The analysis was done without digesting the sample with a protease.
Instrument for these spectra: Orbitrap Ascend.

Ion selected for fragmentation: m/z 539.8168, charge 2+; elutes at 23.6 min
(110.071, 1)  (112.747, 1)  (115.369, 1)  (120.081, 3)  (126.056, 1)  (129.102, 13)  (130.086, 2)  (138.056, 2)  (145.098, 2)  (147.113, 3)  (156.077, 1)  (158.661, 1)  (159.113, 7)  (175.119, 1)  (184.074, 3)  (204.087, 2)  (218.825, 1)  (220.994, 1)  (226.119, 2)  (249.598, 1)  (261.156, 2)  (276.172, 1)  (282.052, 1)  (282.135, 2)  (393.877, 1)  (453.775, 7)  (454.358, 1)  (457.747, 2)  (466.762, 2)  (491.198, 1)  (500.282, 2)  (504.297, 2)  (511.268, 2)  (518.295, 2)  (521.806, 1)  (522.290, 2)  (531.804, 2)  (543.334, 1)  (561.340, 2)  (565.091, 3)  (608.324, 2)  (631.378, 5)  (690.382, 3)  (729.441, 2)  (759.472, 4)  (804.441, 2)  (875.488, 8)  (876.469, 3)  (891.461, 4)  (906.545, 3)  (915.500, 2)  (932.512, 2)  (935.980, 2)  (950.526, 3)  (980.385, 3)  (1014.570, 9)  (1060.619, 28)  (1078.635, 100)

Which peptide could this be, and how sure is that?
1. ATFKLEKNK 0.99

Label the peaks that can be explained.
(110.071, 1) [unknown]  (112.747, 1) [unknown]  (115.369, 1) [unknown]  (120.081, 3) [imm(F)]  (126.056, 1) [unknown]  (129.102, 13) [y1-H2O]  (130.086, 2) [y1-NH3]  (138.056, 2) [unknown]  (145.098, 2) [a2]  (147.113, 3) [y1]  (156.077, 1) [unknown]  (158.661, 1) [unknown]  (159.113, 7) [unknown]  (175.119, 1) [unknown]  (184.074, 3) [unknown]  (204.087, 2) [unknown]  (218.825, 1) [unknown]  (220.994, 1) [unknown]  (226.119, 2) [unknown]  (249.598, 1) [unknown]  (261.156, 2) [y2]  (276.172, 1) [unknown]  (282.052, 1) [unknown]  (282.135, 2) [unknown]  (393.877, 1) [unknown]  (453.775, 7) [y7^2+]  (454.358, 1) [unknown]  (457.747, 2) [unknown]  (466.762, 2) [b8^2+]  (491.198, 1) [unknown]  (500.282, 2) [y4-H2O]  (504.297, 2) [y8^2+]  (511.268, 2) [unknown]  (518.295, 2) [y4]  (521.806, 1) [unknown]  (522.290, 2) [unknown]  (531.804, 2) [unknown]  (543.334, 1) [b5-H2O]  (561.340, 2) [b5]  (565.091, 3) [unknown]  (608.324, 2) [unknown]  (631.378, 5) [y5]  (690.382, 3) [b6]  (729.441, 2) [unknown]  (759.472, 4) [y6]  (804.441, 2) [unknown]  (875.488, 8) [unknown]  (876.469, 3) [unknown]  (891.461, 4) [unknown]  (906.545, 3) [y7]  (915.500, 2) [b8-NH3]  (932.512, 2) [unknown]  (935.980, 2) [unknown]  (950.526, 3) [unknown]  (980.385, 3) [unknown]  (1014.570, 9) [unknown]  (1060.619, 28) [unknown]  (1078.635, 100) [unknown]

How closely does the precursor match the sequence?
A theoretical m/z of 539.8164 puts the error at +0.7 ppm.